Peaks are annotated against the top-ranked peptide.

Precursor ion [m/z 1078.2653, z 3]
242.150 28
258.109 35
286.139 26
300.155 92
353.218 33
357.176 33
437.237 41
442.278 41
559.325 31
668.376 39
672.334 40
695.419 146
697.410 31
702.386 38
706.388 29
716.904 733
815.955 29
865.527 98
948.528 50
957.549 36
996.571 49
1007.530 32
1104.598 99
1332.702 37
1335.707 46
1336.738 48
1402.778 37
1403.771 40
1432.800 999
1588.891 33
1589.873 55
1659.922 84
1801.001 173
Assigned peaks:
* 442.278 = y4
* 695.419 = y7
* 865.527 = y9
* 996.571 = y10
* 668.376 = y13^2+
* 1432.800 = y14
* 716.904 = y14^2+
* 1588.891 = y16
* 1659.922 = y17
* 300.155 = b3
* 957.549 = b9
* 1104.598 = b10
* 1332.702 = b12
* 1403.771 = b13
* 702.386 = b13^2+
* 1801.001 = b18
* 242.150 = internal-AAV
* 258.109 = internal-DAA
* 357.176 = internal-DAAV
* 437.237 = internal-PPEI
Best match: ELGVKPLGYFIDAAVAGVPPEIMGIGPVPAVR
Conf.: 90%
Not ruled out: none found
Calculated monoisotopic mass: 3231.7730 Da | Precursor error: +0.3 ppm | Share of listed intensity explained: 86% | Cleavages seen: 13 of 31 | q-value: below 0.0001 | Protein: acetyl-CoA C-acyltransferase (MXAN_5135, Q1D234) | Protein's organism: Myxococcus xanthus

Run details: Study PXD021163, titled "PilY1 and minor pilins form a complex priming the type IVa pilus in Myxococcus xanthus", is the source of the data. The sample was taken from Myxococcus xanthus DK 1622. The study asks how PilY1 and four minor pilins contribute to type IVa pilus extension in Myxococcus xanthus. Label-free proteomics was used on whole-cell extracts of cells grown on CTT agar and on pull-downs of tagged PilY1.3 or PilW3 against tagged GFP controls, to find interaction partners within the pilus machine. Sample conditions: strain: DK1622 derivative. Digestion enzyme: trypsin. Analysis was carried out on Q Exactive.